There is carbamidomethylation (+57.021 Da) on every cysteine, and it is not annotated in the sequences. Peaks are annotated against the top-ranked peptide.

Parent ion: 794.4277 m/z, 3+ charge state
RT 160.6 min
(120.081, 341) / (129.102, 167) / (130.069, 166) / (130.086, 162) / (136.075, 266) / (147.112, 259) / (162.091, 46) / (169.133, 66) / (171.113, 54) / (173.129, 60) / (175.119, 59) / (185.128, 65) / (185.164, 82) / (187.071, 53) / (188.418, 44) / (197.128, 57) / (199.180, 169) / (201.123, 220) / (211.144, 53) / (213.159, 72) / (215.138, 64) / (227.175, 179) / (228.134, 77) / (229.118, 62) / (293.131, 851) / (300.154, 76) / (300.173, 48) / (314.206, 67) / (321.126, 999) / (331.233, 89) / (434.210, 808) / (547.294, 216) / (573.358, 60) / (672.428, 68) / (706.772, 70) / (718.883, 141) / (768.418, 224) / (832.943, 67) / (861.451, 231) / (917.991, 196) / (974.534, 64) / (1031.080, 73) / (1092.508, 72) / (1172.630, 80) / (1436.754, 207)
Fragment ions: 129.10 = y1-H2O, 130.09 = y1-NH3, 136.08 = imm. Y, 147.11 = y1, 162.09 = a1, 171.11 = internal-LG, 185.13 = internal-AI, 185.16 = internal-VI-CO, 187.07 = internal-GE, 199.18 = internal-IL-CO, 201.12 = internal-EV-CO, 213.16 = internal-VI, 227.18 = internal-IL, 229.12 = internal-EV, 293.13 = a2, 300.15 = internal-LGE, 314.21 = y3-NH3, 321.13 = b2, 331.23 = y3, 434.21 = b3, 547.29 = b4, 573.36 = y5, 672.43 = y6, 718.88 = y13++, 768.42 = y14++, 832.94 = y15++, 861.45 = y16++, 917.99 = y17++, 974.53 = y18++, 1031.08 = y19++, 1436.75 = y13
Sequences that fit:
* (+26)-YMILLGEVGGTEEYKVIEAIK (0.85)
Calculated monoisotopic mass: 2380.2600 Da
Share of listed intensity explained: 83%
Backbone bonds with an ion: 11 of 20
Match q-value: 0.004
Neutral mass: 2380.261 Da
Order not shown by the fragments: Y1-M2, G9-K15, I17-E18, A19-I20

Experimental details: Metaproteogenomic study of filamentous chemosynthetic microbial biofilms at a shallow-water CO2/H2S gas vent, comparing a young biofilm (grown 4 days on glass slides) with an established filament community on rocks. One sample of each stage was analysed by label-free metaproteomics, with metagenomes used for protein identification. The sample: organism: microbial mat metagenome (Epsilon- and Gammaproteobacteria); material: filamentous microbial biofilm; setting: shallow-water marine gas vent, about 3 m depth; extract: total protein, Laemmli buffer and urea, in-gel trypsin digest; method: label-free nanoLC-MS/MS, C18, Q Exactive HF, data-dependent acquisition. The proteins had been digested by trypsin.